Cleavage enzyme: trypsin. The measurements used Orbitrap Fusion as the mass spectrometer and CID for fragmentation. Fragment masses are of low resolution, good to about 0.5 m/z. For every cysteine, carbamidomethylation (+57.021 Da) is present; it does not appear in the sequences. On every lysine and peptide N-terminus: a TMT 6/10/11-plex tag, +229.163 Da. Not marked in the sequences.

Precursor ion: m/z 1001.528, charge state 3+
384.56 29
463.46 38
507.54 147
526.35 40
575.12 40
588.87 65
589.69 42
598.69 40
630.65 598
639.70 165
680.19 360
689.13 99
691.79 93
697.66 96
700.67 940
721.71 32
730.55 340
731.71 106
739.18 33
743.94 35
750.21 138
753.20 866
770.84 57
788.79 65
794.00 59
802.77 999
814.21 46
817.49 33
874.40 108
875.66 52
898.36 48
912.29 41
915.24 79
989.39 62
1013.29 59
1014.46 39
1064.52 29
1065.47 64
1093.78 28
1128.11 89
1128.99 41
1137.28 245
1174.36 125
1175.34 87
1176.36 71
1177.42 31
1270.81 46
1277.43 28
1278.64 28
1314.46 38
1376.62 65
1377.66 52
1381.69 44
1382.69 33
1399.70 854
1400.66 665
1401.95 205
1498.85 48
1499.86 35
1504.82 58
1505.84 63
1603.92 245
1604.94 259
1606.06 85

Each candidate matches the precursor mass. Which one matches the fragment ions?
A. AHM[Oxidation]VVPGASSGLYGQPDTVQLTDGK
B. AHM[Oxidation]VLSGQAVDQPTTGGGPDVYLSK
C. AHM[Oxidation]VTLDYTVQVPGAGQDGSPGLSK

Option C, AHM[Oxidation]VTLDYTVQVPGAGQDGSPGLSK.

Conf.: 99%
Labelled peaks:
802.77: b12(2+)
700.67: y13(2+)
753.20: b11(2+)
1399.70: y13
1400.66: y13 13C
730.55: y5
1604.94: b12 13C
1137.28: b20(2+)
1603.92: b12
639.70: b9(2+)
507.54: b7(2+)
750.21: y14(2+)
1174.36: y10
874.40: y7
731.71: y5 13C
689.13: b10(2+)
691.79: y13-17(2+) or y13-18(2+)
1128.11: b20-18(2+)
1175.34: y10 13C
915.24: b15(2+)
1376.62: b10
588.87: b8(2+)
1505.84: b11 13C
989.39: y8
1504.82: b11
1377.66: b10 13C
1498.85: y14
898.36: b6
1270.81: b23(2+)
814.21: y15(2+)
1381.69: y13-18
1314.46: b24(2+)
463.46: y2
1499.86: y14 13C
817.49: y6
1093.78: b19(2+)
1277.43: b9